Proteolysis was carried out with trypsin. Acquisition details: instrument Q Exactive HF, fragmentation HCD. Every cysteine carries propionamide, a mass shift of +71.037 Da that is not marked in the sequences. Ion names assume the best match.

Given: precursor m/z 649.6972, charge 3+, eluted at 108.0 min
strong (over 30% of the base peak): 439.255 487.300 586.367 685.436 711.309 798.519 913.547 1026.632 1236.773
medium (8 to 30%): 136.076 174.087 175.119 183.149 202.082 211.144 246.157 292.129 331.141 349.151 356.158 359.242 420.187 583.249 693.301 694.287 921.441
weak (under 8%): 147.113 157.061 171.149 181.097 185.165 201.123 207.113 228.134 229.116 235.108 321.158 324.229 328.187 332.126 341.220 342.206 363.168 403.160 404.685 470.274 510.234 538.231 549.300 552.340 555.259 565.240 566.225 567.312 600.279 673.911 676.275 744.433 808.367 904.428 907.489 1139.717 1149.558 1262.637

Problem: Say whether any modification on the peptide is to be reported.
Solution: No reportable modification.

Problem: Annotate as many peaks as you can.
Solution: 175.119: y1, 246.157: y2, 359.242: y3, 487.300: y4, 586.367: y5, 685.436: y6, 798.519: y7, 913.547: y8, 1026.632: y9, 1139.717: y10, 1236.773: y11, 202.082: b2, 349.151: b3, 420.187: b4, 583.249: b5, 711.309: b6, 808.367: b7, 921.441: b8, 1149.558: b10, 1262.637: b11, 470.274: y4-NH3, 673.911: y12-H2O 2+, 331.141: b3-H2O, 332.126: b3-NH3, 403.160: b4-NH3, 565.240: b5-H2O, 566.225: b5-NH3, 693.301: b6-H2O, 694.287: b6-NH3, 904.428: b8-NH3, 174.087: a2, 321.158: a3, 555.259: a5, 183.149: int. PL-CO, 207.113: int. SF-CO, 211.144: int. PL, 228.134: int. VQ, 235.108: int. SF, 292.129: int. YQ, 324.229: int. PLL, 328.187: int. DLV, 341.220: int. VQL, 363.168: int. AYQ, 439.255: int. PLLD, 510.234: int. FAYQ, 552.340: int. PLLDL, 136.076: immonium Y

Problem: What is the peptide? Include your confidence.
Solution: NSFAYQPLLDLVVQLAR - 0.99

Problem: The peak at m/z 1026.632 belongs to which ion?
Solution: For m/z 1026.632, the assignment is y9: the last 9 residues (LDLVVQLAR), charge 1+.